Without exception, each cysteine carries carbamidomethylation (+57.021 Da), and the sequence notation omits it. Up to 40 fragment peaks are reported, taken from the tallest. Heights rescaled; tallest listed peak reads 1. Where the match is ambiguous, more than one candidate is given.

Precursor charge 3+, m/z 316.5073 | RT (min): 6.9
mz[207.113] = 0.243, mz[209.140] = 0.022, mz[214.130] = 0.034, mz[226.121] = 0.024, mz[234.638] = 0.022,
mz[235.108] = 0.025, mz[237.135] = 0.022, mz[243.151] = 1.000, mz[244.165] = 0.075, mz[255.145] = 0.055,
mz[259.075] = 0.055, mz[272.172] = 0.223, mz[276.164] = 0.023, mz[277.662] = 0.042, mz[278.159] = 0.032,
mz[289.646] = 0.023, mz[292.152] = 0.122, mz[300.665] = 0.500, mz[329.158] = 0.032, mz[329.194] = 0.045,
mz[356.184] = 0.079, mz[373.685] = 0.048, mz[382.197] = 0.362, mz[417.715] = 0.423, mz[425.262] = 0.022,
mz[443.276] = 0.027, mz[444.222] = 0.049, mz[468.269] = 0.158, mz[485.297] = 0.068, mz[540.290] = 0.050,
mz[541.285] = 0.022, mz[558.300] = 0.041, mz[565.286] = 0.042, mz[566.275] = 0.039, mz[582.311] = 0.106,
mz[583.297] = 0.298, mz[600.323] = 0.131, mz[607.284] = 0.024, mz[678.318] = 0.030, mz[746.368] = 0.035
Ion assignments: 207.113 [AY-CO internal]; 214.130 [GR internal]; 234.638 [y4-NH3++]; 235.108 [AY internal]; 243.151 [y4++]; 255.145 [y2-NH3]; 272.172 [y2]; 292.152 [y5-NH3++]; 300.665 [y5++]; 329.158 [N[Deamidated]GR internal]; 373.685 [y6-NH3++]; 382.197 [y6++]; 417.715 [y7++]; 468.269 [y4-NH3]; 485.297 [y4]; 583.297 [y5-NH3]; 600.323 [y5]
Match: LAYN[Deamidated]GRPR (prob. 99%)
Chemical formula: C41H66N14O12; Theoretical neutral mass: 946.4985 Da; Precursor mass error: +1.7 ppm; Share of listed intensity explained: 80%; Cleavages seen: 5 of 7; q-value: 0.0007; Protein's organism: Galleria mellonella; Residues whose order the peaks leave open: G5-R6, P7-R8

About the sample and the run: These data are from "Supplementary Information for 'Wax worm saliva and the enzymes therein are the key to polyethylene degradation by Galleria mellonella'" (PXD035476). The biological material was derived from Galleria mellonella. Sample conditions: material: saliva; time: larva; medium: beeswax. Proteins were digested with trypsin. Acquired on Q Exactive HF.